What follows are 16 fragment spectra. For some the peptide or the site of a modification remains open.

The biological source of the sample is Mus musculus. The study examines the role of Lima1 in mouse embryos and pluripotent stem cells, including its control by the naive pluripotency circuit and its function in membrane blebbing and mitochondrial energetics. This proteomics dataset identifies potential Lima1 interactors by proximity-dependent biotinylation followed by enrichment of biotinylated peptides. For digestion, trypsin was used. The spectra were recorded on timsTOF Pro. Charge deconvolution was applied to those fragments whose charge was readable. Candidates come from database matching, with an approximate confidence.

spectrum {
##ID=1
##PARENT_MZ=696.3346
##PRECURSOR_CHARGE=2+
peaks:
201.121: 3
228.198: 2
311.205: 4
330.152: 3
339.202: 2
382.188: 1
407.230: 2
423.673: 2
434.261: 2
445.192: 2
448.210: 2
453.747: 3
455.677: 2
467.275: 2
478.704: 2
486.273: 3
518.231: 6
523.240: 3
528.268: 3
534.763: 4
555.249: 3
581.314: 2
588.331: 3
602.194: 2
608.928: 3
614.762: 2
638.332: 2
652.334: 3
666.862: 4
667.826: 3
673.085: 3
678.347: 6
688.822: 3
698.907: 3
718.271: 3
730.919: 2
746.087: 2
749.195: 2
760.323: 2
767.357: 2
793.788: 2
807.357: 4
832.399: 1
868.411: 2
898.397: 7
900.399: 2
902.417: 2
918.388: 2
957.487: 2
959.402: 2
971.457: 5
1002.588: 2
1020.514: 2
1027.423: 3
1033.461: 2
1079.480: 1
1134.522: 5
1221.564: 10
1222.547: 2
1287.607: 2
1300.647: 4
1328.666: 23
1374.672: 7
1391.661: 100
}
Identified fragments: 434.26 [y(4)] | 652.33 [y(6) +M[+15.9949]A] | 767.36 [y(7) +D] | 898.40 [y(8) +M] | 518.23 [y(9)(2+) +H] | 1134.52 [y(10) +V] | 1221.56 [y(11) +S] | 667.83 [y(12)(2+) +L] | 588.33 [y(6)-CH4SO] | 971.46 [y(9)-CH4SO] | 339.20 [b(4)-H2O] | 1027.42 [b(10)-H2O] | 1391.66 [p]
Assignment: GLSVHMDM[+15.9949]ASVTK - 90%
Mods: oxidation on M8 | Backbone bonds with an ion: 8 of 12 | Order not shown by the fragments: M8-A9, S10-K13

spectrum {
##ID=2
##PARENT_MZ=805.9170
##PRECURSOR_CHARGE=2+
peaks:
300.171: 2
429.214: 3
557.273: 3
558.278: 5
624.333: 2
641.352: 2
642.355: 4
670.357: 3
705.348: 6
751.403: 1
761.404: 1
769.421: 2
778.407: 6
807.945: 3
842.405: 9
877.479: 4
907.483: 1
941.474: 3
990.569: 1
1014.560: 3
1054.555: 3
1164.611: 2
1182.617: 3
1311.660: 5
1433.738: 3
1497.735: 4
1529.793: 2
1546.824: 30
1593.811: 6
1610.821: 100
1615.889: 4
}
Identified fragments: 558.28 [y(4)] | 705.35 [y(5) +F] | 842.41 [y(6) +H] | 941.47 [y(7) +V] | 1054.56 [y(8) +L] | 1182.62 [y(9) +Q] | 1311.66 [y(10) +E] | 1497.74 [y(11) +W] | 300.17 [b(2) +LW] | 429.21 [b(3) +E] | 557.27 [b(4) +Q] | 670.36 [b(5) +L] | 769.42 [b(6) +V] | 641.35 [y(5)-CH4SO] | 778.41 [y(6)-CH4SO] | 877.48 [y(7)-CH4SO] | 1433.74 [y(11)-CH4SO] | 751.40 [b(6)-H2O] | 642.36 [a(5)] | 1610.82 [p]
Assignment: LWEQLVHFHVM[+15.9949]R - 99%
Mods: oxidation on M11 | Backbone bonds with an ion: 8 of 11 | Order not shown by the fragments: H9-R12

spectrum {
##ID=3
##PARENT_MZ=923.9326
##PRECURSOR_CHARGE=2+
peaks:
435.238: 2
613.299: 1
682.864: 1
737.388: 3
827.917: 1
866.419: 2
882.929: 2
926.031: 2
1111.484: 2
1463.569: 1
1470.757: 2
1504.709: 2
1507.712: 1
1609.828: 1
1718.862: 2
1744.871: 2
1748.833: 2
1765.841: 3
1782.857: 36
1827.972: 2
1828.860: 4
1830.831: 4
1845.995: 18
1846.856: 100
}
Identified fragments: 435.24 [y(3) +M[+15.9949]LR] | 1504.71 [y(12)] | 866.42 [y(15)(2+) +GGL] | 1111.48 [b(10)] | 1846.86 [p]
Assignment: DGGLQNM[+15.9949]ELHGMIM[+15.9949]LR - 80%; else DGGLQNM[+15.9949]ELHGM[+15.9949]IMLR - 10%

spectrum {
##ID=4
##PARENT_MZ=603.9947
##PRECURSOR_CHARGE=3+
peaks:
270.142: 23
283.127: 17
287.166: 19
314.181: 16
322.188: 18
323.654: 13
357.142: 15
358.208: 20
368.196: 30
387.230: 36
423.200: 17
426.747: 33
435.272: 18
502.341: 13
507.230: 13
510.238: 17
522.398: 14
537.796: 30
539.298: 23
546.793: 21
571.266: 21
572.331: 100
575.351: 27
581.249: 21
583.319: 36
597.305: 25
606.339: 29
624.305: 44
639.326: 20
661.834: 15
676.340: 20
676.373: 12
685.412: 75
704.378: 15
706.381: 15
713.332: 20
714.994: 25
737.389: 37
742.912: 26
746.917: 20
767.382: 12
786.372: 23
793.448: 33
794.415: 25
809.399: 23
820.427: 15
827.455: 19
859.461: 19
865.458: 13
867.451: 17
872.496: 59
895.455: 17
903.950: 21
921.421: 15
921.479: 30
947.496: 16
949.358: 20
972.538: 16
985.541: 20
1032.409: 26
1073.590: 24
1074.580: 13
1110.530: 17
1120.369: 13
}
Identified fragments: 322.19 [y(2) +FR] | 435.27 [y(3) +I] | 572.33 [y(4) +H] | 685.41 [y(5) +I] | 972.54 [y(7) +TW] | 1073.59 [y(8) +T] | 793.45 [y(14)(2+)] | 624.31 [b(7)] | 737.39 [b(8) +I] | 507.23 [b(6)-H2O] | 820.43 [b(9)-H2O] | 921.48 [b(10)-H2O]
Assignment: SHGVGSVITTWIHIFR - 99%
Mods: none | Backbone bonds with an ion: 8 of 15 | Order not shown by the fragments: S1-H2, G3-V7, T10-W11, F15-R16

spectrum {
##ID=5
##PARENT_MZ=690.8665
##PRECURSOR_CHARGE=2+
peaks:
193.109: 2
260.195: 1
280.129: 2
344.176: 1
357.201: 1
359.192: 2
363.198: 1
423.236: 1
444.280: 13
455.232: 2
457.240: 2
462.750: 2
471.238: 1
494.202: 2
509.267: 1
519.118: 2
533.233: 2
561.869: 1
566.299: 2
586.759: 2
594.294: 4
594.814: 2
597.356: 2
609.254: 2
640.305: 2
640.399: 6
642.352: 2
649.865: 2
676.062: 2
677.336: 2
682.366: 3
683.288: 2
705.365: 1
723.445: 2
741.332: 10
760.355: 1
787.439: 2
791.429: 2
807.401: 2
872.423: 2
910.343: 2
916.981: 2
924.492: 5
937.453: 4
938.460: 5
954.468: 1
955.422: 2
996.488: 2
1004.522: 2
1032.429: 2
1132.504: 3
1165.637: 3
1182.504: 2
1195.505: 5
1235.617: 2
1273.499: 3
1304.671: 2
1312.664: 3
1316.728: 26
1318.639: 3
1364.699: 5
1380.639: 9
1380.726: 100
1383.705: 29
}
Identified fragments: 260.20 [y(2) +IK] | 444.28 [y(4) +PS] | 640.40 [y(6) +PV] | 787.44 [y(7) +M[+15.9949]] | 924.49 [y(8) +H] | 462.75 [y(8)(2+)] | 1165.64 [y(10) +LQ] | 457.24 [b(4)] | 594.29 [b(5) +H] | 741.33 [b(6) +M[+15.9949]] | 937.45 [b(8) +PV] | 677.34 [b(6)-CH4SO] | 566.30 [a(5)] | 1380.73 [p] | 938.46 [b(8) M+1]
Assignment: SQLQHM[+15.9949]PVPSIK - 99%
Mods: oxidation on M6 | Backbone bonds with an ion: 6 of 11 | Order not shown by the fragments: S1-Q2, L3-Q4, P7-V8, P9-S10, I11-K12

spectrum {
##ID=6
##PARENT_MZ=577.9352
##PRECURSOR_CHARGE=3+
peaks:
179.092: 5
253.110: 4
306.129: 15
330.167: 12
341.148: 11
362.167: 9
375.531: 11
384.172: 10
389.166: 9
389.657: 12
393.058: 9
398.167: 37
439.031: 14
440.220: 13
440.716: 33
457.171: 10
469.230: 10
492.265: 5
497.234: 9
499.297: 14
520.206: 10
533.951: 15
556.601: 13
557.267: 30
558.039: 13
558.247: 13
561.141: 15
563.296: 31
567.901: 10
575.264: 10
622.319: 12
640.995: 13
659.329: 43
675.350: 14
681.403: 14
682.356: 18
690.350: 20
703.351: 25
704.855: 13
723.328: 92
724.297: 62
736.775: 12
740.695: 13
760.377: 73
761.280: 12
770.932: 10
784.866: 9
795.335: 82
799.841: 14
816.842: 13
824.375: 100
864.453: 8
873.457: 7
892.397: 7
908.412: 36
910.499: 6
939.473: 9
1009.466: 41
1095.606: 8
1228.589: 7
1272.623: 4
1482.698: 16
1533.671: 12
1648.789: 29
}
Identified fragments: 492.27 [y(4)] | 563.30 [y(5) +A] | 723.33 [y(6) +C[+57.0215]] | 362.17 [y(6)(2+)] | 824.38 [y(7) +T] | 469.23 [y(8)(2+) +I] | 520.21 [b(4)] | 724.30 [b(6) +FG] | 795.34 [b(7) +A] | 398.17 [b(7)(2+)] | 908.41 [b(8) +I] | 1009.47 [b(9) +T] | 499.30 [y(5)-CH4SO] | 659.33 [y(6)-CH4SO] | 330.17 [y(6)-CH4SO(2+)] | 760.38 [y(7)-CH4SO] | 873.46 [y(8)-CH4SO] | 389.17 [b(7)-H2O(2+)] | 389.66 [b(7)-NH3(2+)] | 556.60 [p-CH4SO(3+)]
Assignment: NHMHFGAITC[+57.0215]AM[+15.9949]GIR - 98%
Mods: carbamidomethylation on C10 and oxidation on M12 | Backbone bonds with an ion: 7 of 14 | Order not shown by the fragments: N1-H4, F5-G6, M12-R15

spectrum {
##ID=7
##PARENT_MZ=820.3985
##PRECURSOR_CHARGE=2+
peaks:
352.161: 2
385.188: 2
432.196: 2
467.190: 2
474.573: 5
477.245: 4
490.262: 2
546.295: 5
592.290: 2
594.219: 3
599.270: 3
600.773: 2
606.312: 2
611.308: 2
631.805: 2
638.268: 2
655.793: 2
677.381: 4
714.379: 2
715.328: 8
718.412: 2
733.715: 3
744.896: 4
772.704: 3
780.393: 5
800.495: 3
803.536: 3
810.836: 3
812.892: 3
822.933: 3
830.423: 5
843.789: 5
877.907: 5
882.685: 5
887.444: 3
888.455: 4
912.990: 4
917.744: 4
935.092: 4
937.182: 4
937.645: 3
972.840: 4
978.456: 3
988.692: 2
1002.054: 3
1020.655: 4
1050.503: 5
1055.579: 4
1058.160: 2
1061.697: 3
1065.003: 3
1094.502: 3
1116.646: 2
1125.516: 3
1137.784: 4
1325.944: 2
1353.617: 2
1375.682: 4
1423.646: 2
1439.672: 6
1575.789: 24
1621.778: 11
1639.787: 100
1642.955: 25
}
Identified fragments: 546.30 [y(5)] | 830.42 [y(7) +HF] | 887.44 [y(8) +G] | 1050.50 [y(9) +Y] | 599.27 [y(10)(2+) +M[+15.9949]] | 1439.67 [y(12) +LE] | 1094.50 [b(9)] | 1639.79 [p]
Assignment: TVLEM[+15.9949]YGHFSGINR - 90%
Mods: oxidation on M5 | Backbone bonds with an ion: 6 of 13 | Order not shown by the fragments: T1-V2, L3-E4, H8-F9, S10-R14

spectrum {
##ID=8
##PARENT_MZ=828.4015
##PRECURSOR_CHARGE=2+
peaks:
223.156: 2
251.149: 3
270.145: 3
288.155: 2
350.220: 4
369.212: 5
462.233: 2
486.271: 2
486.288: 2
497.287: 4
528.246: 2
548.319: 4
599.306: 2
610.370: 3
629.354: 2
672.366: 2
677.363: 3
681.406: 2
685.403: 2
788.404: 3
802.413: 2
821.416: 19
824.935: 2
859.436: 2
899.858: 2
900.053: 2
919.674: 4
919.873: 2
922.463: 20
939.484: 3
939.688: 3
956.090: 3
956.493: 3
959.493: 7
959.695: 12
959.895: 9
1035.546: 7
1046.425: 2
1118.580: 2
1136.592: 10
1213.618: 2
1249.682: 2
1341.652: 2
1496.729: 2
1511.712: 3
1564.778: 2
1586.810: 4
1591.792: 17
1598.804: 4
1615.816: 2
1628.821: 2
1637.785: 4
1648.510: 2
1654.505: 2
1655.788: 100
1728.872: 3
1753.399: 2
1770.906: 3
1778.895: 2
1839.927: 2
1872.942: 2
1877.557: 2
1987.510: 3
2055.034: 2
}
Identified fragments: 528.25 [y(4)] | 1046.43 [y(9)] | 251.15 [b(2) +HL] | 350.22 [b(3) +V] | 497.29 [b(4) +F] | 610.37 [b(5) +L] | 681.41 [b(6) +A] | 1341.65 [y(12)-CH4SO] | 223.16 [a(2)] | 1655.79 [p]
Assignment: HLVFLAESC[+57.0215]ASFM[+15.9949]K - 90%
Mods: carbamidomethylation on C9 and oxidation on M13 | Backbone bonds with an ion: 6 of 13 | Order not shown by the fragments: H1-L2, E7-A10, S11-K14

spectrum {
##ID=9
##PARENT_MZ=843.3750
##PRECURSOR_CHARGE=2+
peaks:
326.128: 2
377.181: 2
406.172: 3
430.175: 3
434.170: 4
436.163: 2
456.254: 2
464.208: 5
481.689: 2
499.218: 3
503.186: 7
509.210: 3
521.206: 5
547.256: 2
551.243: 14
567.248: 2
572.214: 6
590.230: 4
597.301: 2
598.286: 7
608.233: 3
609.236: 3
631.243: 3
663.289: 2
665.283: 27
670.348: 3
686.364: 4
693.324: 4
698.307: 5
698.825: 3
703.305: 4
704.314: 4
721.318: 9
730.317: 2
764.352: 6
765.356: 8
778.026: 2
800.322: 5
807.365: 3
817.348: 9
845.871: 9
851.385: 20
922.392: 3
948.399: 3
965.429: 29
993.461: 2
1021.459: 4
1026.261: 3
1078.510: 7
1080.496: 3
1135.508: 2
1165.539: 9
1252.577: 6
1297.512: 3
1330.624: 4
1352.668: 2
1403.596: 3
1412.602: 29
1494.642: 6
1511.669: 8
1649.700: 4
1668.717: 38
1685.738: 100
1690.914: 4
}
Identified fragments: 377.18 [y(3) +DSR] | 464.21 [y(4) +S] | 551.24 [y(5) +S] | 665.28 [y(6) +N] | 764.35 [y(7) +V] | 851.39 [y(8) +S] | 965.43 [y(9) +N] | 1078.51 [y(10) +L] | 1165.54 [y(11) +S] | 1252.58 [y(12) +S] | 1412.60 [y(13) +C[+57.0215]] | 1511.67 [y(14) +V] | 434.17 [b(4)] | 521.21 [b(5) +S] | 608.23 [b(6) +S] | 721.32 [b(7) +L] | 922.39 [b(9) +NS] | 1021.46 [b(10) +V] | 1135.51 [b(11) +N] | 948.40 [y(9)-NH3] | 1494.64 [y(14)-NH3] | 503.19 [b(5)-H2O] | 590.23 [b(6)-H2O] | 703.31 [b(7)-H2O] | 817.35 [b(8)-H2O] | 406.17 [a(4)] | 693.32 [a(7)] | 993.46 [a(10)] | 1685.74 [p]
Assignment: SSVC[+57.0215]SSLNSVNSSDSR - 99%
Mods: carbamidomethylation on C4 | Backbone bonds with an ion: 12 of 15 | Order not shown by the fragments: D14-R16

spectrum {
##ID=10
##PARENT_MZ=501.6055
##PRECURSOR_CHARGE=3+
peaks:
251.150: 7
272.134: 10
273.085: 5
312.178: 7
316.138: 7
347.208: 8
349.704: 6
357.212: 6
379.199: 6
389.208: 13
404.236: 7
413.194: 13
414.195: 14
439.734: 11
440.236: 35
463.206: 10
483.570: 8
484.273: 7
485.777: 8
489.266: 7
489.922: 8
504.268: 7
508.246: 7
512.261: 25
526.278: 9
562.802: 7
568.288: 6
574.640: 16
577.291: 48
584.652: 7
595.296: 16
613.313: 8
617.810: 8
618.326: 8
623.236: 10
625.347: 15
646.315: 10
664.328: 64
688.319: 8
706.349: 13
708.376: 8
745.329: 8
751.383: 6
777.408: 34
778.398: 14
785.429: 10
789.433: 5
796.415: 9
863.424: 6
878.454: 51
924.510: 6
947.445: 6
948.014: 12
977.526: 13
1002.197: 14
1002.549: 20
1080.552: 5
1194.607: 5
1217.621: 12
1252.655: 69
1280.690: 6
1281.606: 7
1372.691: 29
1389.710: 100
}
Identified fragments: 312.18 [y(2) +HR] | 440.24 [y(3) +Q] | 577.29 [y(4) +H] | 664.33 [y(5) +S] | 777.41 [y(6) +L] | 389.21 [y(6)(2+)] | 878.45 [y(7) +T] | 439.73 [y(7)(2+)] | 977.53 [y(8) +V] | 489.27 [y(8)(2+)] | 562.80 [y(9)(2+) +F] | 1252.66 [y(11) +GA] | 1389.71 [y(12) +H] | 251.15 [b(2) +IH] | 526.28 [b(5) +GAF] | 625.35 [b(6) +V] | 646.32 [y(5)-H2O] | 618.33 [y(11)-NH3(2+)] | 1372.69 [y(12)-NH3] | 708.38 [b(7)-H2O] | 413.19 [internal-HGAF]
Assignment: IHGAFVTLSHQHR - 99%
Mods: none | Backbone bonds with an ion: 10 of 12 | Order not shown by the fragments: G3-A4, H12-R13

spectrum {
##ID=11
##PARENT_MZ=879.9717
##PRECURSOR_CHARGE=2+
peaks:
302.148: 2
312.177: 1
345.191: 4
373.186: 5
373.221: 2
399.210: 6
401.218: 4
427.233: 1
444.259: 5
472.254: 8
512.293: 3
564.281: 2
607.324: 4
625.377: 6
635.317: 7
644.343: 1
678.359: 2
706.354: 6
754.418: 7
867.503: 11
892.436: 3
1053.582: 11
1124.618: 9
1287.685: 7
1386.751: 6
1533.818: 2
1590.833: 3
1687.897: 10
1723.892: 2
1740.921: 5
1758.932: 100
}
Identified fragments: 312.18 [y(2) +HR] | 399.21 [y(3) +S] | 512.29 [y(4) +I] | 625.38 [y(5) +L] | 754.42 [y(6) +E] | 867.50 [y(7) +L] | 1053.58 [y(8) +W] | 1124.62 [y(9) +A] | 1287.69 [y(10) +Y] | 644.34 [y(10)(2+)] | 1386.75 [y(11) +V] | 1533.82 [y(12) +F] | 1590.83 [y(13) +G] | 1687.90 [y(14) +P] | 373.19 [b(4)] | 472.25 [b(5) +V] | 635.32 [b(6) +Y] | 706.35 [b(7) +A] | 892.44 [b(8) +W] | 345.19 [a(4)] | 444.26 [a(5)] | 607.32 [a(6)] | 678.36 [a(7)] | 1758.93 [p] | 302.15 [internal-PGF] | 401.22 [internal-PGFV] | 564.28 [internal-PGFVY]
Assignment: APGFVYAWLELISHR - 99%
Mods: none | Backbone bonds with an ion: 13 of 14 | Order not shown by the fragments: H14-R15

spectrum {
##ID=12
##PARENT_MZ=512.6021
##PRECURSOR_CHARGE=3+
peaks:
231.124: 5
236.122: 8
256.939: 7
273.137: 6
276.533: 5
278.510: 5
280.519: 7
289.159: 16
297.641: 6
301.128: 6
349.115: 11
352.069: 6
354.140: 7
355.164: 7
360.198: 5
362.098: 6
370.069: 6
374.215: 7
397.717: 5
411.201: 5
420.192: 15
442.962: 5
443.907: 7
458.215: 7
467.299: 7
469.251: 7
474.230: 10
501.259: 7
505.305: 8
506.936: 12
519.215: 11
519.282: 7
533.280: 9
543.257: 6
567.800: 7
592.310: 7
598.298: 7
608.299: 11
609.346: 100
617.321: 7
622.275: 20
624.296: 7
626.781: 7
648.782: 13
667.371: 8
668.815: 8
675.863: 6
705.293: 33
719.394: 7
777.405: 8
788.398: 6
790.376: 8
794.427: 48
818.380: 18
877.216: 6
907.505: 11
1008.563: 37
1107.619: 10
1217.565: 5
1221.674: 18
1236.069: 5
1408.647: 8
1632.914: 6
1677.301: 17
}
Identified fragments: 609.35 [y(5)] | 794.43 [y(7) +GQ] | 397.72 [y(7)(2+)] | 907.51 [y(8) +L] | 1008.56 [y(9) +T] | 1107.62 [y(10) +V] | 1221.67 [y(12) +GG] | 675.86 [y(13)(2+) +E] | 592.31 [y(5)-NH3] | 719.39 [y(6)-H2O] | 360.20 [y(6)-H2O(2+)] | 777.41 [y(7)-NH3] | 354.14 [b(5)-H2O] | 506.94 [p-NH3(3+)]
Assignment: AGGEGGVTLGQPHLSR - 90%
Mods: none | Backbone bonds with an ion: 7 of 15 | Order not shown by the fragments: A1-G3, G10-Q11, P12-R16

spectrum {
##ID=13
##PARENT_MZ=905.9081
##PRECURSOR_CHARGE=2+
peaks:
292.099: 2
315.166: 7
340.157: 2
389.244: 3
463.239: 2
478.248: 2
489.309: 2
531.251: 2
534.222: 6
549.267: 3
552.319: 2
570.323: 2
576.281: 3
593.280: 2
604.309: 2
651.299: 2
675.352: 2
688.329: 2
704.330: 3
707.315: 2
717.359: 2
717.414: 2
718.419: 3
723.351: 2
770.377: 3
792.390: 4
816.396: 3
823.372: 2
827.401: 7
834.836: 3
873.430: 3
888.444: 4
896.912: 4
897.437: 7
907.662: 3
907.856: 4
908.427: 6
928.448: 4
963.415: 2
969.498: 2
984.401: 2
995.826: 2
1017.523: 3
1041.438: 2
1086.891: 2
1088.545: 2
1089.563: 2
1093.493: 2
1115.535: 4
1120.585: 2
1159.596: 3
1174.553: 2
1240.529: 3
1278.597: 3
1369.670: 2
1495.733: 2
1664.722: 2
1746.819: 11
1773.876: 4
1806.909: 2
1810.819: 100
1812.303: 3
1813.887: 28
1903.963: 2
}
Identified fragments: 576.28 [y(4)] | 770.38 [y(6) +PP] | 827.40 [y(7) +G] | 928.45 [y(8) +T] | 292.10 [b(3) +SGM[+15.9949]] | 534.22 [b(5) +IE] | 984.40 [b(8) +YWT] | 1041.44 [b(9) +G] | 1664.72 [b(14)] | 549.27 [y(9)-NH3(2+)] | 896.91 [p-H2O(2+)] | 1810.82 [p]
Assignment: SGM[+15.9949]IEYWTGPPHEYK - 90%
Mods: oxidation on M3 | Backbone bonds with an ion: 7 of 14 | Order not shown by the fragments: S1-M3, I4-E5, Y6-W7, H12-Y14

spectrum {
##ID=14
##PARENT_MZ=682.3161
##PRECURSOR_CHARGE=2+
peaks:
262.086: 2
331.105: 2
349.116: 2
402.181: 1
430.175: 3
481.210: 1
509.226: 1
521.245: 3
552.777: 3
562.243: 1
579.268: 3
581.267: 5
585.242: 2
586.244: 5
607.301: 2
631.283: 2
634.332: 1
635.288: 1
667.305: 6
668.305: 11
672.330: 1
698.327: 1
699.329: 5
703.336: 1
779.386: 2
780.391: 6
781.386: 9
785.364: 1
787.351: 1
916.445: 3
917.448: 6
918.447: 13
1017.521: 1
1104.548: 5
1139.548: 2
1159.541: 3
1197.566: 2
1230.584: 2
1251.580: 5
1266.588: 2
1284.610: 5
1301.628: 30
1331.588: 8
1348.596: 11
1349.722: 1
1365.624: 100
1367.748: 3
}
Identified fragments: 579.27 [y(4)] | 779.39 [y(6) +LS] | 916.45 [y(7) +H] | 262.09 [b(2) +NM[+15.9949]] | 349.12 [b(3) +S] | 585.24 [b(5) +VH] | 698.33 [b(6) +L] | 785.36 [b(7) +S] | 562.24 [y(4)-NH3] | 331.11 [b(3)-H2O] | 430.18 [b(4)-H2O] | 521.25 [b(5)-CH4SO] | 634.33 [b(6)-CH4SO] | 586.24 [b(10)-H2O(2+)]
Assignment: NM[+15.9949]SVHLSPC[+57.0215]FR - 90%
Mods: oxidation on M2 and carbamidomethylation on C9 | Backbone bonds with an ion: 6 of 10 | Order not shown by the fragments: N1-M2, P8-R11

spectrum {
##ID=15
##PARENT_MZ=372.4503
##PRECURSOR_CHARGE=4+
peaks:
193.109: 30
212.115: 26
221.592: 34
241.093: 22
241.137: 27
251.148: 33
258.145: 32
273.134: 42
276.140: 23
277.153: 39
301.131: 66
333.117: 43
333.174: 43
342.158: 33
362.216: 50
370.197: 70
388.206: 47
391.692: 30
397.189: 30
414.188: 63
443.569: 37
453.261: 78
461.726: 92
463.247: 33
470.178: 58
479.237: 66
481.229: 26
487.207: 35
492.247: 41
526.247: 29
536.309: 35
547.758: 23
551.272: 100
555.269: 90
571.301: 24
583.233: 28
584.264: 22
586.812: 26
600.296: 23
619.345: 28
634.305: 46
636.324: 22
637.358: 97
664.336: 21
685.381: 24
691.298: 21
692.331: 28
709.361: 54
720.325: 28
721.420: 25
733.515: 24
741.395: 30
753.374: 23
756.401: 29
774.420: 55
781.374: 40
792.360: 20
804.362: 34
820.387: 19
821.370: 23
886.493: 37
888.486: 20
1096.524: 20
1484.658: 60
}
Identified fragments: 536.31 [y(4)] | 637.36 [y(5) +T] | 774.42 [y(6) +H] | 600.30 [b(4)] | 258.15 [y(2)-H2O] | 619.35 [y(5)-H2O] | 756.40 [y(6)-H2O]
Assignment: LWYHLHTFLEK - 90%
Mods: none | Backbone bonds with an ion: 4 of 10 | Order not shown by the fragments: L1-H4, F8-K11

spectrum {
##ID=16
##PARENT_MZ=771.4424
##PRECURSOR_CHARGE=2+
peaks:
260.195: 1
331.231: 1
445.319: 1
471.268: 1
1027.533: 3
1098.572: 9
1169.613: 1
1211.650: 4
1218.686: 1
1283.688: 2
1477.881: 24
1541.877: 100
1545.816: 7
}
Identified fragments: 260.20 [y(2) +LK] | 331.23 [y(3) +A] | 471.27 [b(4)] | 1027.53 [b(9)] | 1098.57 [b(10) +A] | 1211.65 [b(11) +I] | 1218.69 [b(12)-CH4SO] | 1541.88 [p]
Assignment: SINRPM[+15.9949]LQAAIALK - 90%
Mods: oxidation on M6 | Backbone bonds with an ion: 5 of 13 | Order not shown by the fragments: S1-R4, P5-A9, L13-K14